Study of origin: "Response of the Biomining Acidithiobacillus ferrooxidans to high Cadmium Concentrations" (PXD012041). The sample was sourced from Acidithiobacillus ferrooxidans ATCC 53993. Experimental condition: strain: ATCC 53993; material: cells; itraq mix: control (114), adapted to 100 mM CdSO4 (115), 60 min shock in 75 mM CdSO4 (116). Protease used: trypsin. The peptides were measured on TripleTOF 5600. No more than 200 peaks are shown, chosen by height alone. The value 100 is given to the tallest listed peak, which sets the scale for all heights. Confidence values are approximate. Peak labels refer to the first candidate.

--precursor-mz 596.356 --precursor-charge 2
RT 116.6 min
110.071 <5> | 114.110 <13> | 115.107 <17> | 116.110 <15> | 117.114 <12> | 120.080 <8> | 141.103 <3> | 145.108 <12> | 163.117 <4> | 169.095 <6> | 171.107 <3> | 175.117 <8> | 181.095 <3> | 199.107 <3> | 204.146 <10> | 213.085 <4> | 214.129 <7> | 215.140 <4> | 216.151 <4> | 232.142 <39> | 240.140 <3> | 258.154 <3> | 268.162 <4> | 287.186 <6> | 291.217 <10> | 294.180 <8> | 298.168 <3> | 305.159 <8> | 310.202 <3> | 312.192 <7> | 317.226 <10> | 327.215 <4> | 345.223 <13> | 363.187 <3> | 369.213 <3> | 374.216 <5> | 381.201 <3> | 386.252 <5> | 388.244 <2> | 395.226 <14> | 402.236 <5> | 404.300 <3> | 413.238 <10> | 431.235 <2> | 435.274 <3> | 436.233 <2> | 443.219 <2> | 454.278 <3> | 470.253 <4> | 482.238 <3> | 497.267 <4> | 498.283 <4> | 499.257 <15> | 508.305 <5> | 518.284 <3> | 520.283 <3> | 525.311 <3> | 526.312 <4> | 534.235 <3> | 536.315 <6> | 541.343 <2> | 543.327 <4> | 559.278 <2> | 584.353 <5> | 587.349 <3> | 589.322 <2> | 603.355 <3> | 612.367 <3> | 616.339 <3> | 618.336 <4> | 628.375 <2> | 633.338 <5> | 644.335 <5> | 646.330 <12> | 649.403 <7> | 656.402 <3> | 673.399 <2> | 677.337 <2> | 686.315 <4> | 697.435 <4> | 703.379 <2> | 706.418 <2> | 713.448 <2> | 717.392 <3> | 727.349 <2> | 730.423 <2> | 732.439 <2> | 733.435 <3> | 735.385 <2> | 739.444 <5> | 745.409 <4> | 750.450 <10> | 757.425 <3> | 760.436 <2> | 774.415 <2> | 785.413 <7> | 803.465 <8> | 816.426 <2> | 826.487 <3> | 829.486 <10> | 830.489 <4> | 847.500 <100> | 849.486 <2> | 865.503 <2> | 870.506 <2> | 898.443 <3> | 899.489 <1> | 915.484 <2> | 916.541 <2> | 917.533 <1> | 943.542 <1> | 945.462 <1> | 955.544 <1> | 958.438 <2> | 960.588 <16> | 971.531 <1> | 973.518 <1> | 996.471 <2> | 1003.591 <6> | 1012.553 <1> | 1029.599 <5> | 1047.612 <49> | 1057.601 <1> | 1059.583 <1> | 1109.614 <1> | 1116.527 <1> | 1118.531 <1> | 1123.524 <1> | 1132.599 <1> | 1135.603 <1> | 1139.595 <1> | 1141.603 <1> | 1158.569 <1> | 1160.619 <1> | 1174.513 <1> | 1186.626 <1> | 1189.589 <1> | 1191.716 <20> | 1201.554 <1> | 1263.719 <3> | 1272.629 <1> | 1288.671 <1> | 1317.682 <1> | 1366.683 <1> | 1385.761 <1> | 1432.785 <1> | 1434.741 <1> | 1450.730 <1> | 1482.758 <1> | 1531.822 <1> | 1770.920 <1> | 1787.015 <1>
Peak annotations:
175.12: y1
435.27: y3
536.32: y4
649.40: y5
750.45: y6
847.50: y7
960.59: y8
232.14: b1
345.22: b2
543.33: b4
656.40: b5
305.16: y2-NH3
732.44: y6-H2O
733.44: y6-NH3
829.49: y7-H2O
943.54: y8-NH3
327.22: b2-H2O
525.31: b4-H2O
739.44: b6-H2O
204.15: a1
317.23: a2
587.35: prec-H2O^2+
1191.72: prec
199.11: PT internal
215.14: TL internal
294.18: IPT-H2O internal
312.19: IPT internal
413.24: PTLT internal
120.08: immonium F
145.11: whole tag
114.11: reporter
115.11: reporter
116.11: reporter
117.11: reporter
830.49: y7-H2O 13C
Ranking:
  [iTRAQ4plex]-SIPTLTIFR	99%
Modifications: an iTRAQ 4-plex tag on the N-terminus
Molecular formula: C53[13C]3H94N13[15N]O14
Backbone bonds with an ion: 7 of 8
Source protein: Thioredoxin (AFE_1979, B7JC74)
Stretches of unproven order: I7-F8